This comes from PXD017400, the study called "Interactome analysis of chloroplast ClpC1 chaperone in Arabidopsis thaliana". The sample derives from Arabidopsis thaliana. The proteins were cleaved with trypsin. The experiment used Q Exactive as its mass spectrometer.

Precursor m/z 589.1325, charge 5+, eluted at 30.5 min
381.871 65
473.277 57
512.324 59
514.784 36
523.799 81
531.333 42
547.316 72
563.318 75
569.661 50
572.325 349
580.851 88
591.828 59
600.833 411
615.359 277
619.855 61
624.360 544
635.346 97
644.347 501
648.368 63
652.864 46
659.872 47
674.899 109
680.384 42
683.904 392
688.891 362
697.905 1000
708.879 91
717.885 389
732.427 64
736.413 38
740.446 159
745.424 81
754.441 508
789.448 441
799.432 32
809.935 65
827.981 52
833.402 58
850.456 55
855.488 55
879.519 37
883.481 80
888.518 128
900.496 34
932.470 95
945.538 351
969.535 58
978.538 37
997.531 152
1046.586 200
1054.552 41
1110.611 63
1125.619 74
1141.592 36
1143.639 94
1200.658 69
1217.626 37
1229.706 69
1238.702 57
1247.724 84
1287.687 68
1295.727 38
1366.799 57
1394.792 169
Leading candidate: VGLKNPNRPIASFIFSGPTGVGK(cam)SELAK - 0.80 or VGLKNPNRPIASFIFSGPTGVGKSE(cam)LAK - 0.05 or something else - 0.15
These differ only in where the modification sits.
Annotation (top candidate):
m/z 473.277: y9++
m/z 512.324: b5+
m/z 523.799: y10++
m/z 547.316: y5+
m/z 563.318: y11-H2O++
m/z 572.325: y11++
m/z 580.851: b11++
m/z 591.828: y12-H2O++
m/z 600.833: y12++
m/z 615.359: b12-H2O++
m/z 624.360: b12++
m/z 635.346: y13-H2O++
m/z 644.347: y13++
m/z 688.891: b13-H2O++
m/z 697.905: b13++
m/z 708.879: y14-H2O++
m/z 717.885: y14++
m/z 732.427: y6+
m/z 754.441: b14++
m/z 789.448: y7+
m/z 827.981: b15++
m/z 879.519: b8+
m/z 888.518: y8+
m/z 945.538: y9+
m/z 1046.586: y10+
m/z 1125.619: y11-H2O+
m/z 1143.639: y11+
m/z 1200.658: y12+
m/z 1229.706: b12-H2O+
m/z 1247.724: b12+
m/z 1287.687: y13+
m/z 1366.799: a13+
m/z 1394.792: b13+